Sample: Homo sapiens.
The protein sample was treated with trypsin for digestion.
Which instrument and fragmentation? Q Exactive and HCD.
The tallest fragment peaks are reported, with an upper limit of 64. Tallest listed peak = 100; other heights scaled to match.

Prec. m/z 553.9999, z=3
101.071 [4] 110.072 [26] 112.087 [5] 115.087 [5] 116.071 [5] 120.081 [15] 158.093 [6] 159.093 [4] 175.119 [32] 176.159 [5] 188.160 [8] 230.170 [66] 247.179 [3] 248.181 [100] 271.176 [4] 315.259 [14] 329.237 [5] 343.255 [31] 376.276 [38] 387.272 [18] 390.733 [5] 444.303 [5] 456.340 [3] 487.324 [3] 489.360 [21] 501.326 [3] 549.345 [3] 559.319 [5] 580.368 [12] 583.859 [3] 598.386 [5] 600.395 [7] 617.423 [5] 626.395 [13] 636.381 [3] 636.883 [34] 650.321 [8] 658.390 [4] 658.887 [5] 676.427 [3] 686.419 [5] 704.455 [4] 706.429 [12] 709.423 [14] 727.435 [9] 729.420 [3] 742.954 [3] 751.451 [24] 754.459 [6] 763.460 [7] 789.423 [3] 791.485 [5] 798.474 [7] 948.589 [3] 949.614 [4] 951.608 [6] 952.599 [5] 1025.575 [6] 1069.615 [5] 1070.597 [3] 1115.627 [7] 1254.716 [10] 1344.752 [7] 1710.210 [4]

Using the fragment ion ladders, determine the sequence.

Precursor: m/z 553.9999; charge: 3+; neutral mass: 1658.978 Da.

y series, C-terminal end first, starting from the mass of water plus a proton (19.018):
y1 376.276: +357.258 = K(+229.16)
y2 489.360: +113.084 = L/I
y3 617.423: +128.063 = Q
y4 704.455: +87.032 = S
y5 791.485: +87.030 = S
From the final y ion to the full peptide (MH+): 868.50 = a gap that this step does not resolve

For the b series, read from the N-terminus and start from a proton (1.007):
b1 343.255: +342.248 = L/I with the terminal +229.16
b3 626.395: +283.140 = maybe P + W; order not shown
b4 727.435: +101.040 = T
b5 798.474: +71.039 = A

Given the precursor mass, the b ion at 798.474 and the y ion at 791.485 break bonds that are 71.03 apart: A

That gives (tmt)-L[gap 283.140]TAASSQLK(tmt); these steps do not settle the rest. I and L are not distinguished.

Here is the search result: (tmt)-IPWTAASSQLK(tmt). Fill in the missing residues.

- PW: calculated 283.132, observed 283.140
Total: 1658.976 Da calculated, 1658.978 Da from the precursor.

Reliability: firm, 99%
Assignments:
ion	m/z
y1	376.276
y2	489.360
y3	617.423
y4	704.455
y5	791.485
b1	343.255
b3	626.395
b4	727.435
b5	798.474
y3-NH3	600.395
b4-H2O	709.423
b8-H2O	1025.575
a1	315.259
a3	598.386
Q immonium	101.071
W immonium	159.093
tag ion	230.170